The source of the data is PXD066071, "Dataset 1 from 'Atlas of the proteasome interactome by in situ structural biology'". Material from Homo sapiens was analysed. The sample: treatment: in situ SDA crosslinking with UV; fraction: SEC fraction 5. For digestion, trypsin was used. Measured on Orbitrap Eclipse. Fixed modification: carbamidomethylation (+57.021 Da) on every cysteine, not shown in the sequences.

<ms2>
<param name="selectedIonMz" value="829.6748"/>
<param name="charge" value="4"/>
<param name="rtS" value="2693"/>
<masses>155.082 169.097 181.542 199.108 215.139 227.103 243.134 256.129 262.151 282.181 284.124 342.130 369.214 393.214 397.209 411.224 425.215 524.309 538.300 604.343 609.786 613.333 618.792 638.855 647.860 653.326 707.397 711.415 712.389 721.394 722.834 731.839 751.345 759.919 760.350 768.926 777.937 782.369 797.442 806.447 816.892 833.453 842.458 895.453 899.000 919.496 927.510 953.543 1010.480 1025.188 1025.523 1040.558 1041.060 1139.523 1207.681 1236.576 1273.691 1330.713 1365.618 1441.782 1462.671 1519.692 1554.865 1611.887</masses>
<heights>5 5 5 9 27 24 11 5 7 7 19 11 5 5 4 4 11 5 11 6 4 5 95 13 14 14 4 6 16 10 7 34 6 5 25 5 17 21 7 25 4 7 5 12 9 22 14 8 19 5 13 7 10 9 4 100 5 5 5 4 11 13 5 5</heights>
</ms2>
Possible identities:
1) EIPALSVSRPQTGLSFLGPEPEDLEDLYSR, 99%
Modifications: none; Intensity explained: 78%; Bonds covered: 19 of 29; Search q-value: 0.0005; From protein: 26S proteasome regulatory subunit 6B (PSMC4, P43686); Observed mass: 3314.670 Da; Specificity: one end was not made by the enzyme
Fragment ions:
| m/z | ion |
|---|---|
| 262.151 | y2 |
| 425.215 | y3 |
| 538.300 | y4 |
| 653.326 | y5 |
| 782.369 | y6 |
| 895.453 | y7 |
| 1010.480 | y8 |
| 1139.523 | y9 |
| 1236.576 | y10 |
| 618.792 | y10(2+) |
| 1365.618 | y11 |
| 1462.671 | y12 |
| 731.839 | y12(2+) |
| 1519.692 | y13 |
| 760.350 | y13(2+) |
| 816.892 | y14(2+) |
| 1025.188 | y28(3+) |
| 243.134 | b2 |
| 411.224 | b4 |
| 524.309 | b5 |
| 797.442 | b8 |
| 953.543 | b9 |
| 768.926 | b15(2+) |
| 842.458 | b16(2+) |
| 899.000 | b17(2+) |
| 927.510 | b18(2+) |
| 1040.558 | b20(2+) |
| 609.786 | y10-18(2+) |
| 722.834 | y12-18(2+) |
| 751.345 | y13-18(2+) |
| 393.214 | b4-18 |
| 759.919 | b15-18(2+) |
| 833.453 | b16-18(2+) |
| 215.139 | a2 |
| 155.082 | internal-GP |
| 169.097 | internal-PA |
| 199.108 | internal-PE-28 |
| 227.103 | internal-PE |
| 282.181 | internal-IPA |
| 284.124 | internal-GPE |
| 342.130 | internal-PED |
| 369.214 | internal-PALS |
| 397.209 | internal-LGPE |
| 1025.523 | y28(3+) isotope |
| 1041.060 | b20(2+) isotope |